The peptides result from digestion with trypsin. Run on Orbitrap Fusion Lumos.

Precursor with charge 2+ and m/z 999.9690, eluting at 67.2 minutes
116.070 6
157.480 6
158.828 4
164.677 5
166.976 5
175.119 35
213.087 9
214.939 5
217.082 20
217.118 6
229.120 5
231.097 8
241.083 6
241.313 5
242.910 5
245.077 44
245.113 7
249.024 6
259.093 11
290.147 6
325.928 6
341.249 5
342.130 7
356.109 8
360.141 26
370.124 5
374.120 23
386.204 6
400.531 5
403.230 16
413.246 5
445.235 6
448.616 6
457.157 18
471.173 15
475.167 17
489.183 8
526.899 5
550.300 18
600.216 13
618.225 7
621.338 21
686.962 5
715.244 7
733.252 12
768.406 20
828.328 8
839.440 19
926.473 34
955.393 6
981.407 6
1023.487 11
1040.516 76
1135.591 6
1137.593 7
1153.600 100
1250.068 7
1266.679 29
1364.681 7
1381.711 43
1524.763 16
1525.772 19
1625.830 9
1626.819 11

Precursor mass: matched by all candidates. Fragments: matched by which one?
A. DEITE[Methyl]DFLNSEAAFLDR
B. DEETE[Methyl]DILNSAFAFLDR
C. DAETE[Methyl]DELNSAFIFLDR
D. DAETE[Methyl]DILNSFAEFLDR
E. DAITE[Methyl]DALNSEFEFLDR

DEETE[Methyl]DILNSAFAFLDR, listed as B. The counts of b and y ions that match are 7 for A, 19 for B, 4 for C, 4 for D and 4 for E.

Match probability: 90%
Fragment annotation: [(1153.600, "y10"), (1040.516, "y9"), (245.077, "b2"), (1381.711, "y12"), (175.119, "y1"), (926.473, "y8"), (1266.679, "y11"), (360.141, "int EET"), (374.120, "b3"), (621.338, "y5"), (217.082, "a2"), (768.406, "y6"), (839.440, "y7"), (1525.772, "y13 M+1"), (550.300, "y4"), (457.157, "b4-H2O"), (475.167, "b4"), (403.230, "y3"), (1524.763, "y13"), (600.216, "b5-H2O"), (733.252, "b6"), (259.093, "int EE"), (1023.487, "y9-NH3"), (1626.819, "y14 M+1"), (213.087, "int ET-H2O"), (1625.830, "y14"), (356.109, "b3-H2O"), (489.183, "int ETE[Methyl]D"), (828.328, "b7-H2O"), (231.097, "int ET"), (342.130, "int EET-H2O"), (1364.681, "y12-NH3"), (245.113, "int TE[Methyl]"), (715.244, "b6-H2O"), (618.225, "b5"), (1135.591, "y10-H2O"), (217.118, "int TE[Methyl]-CO"), (241.083, "int EE-H2O"), (290.147, "y2"), (386.204, "y3-NH3"), (229.120, "int DI")]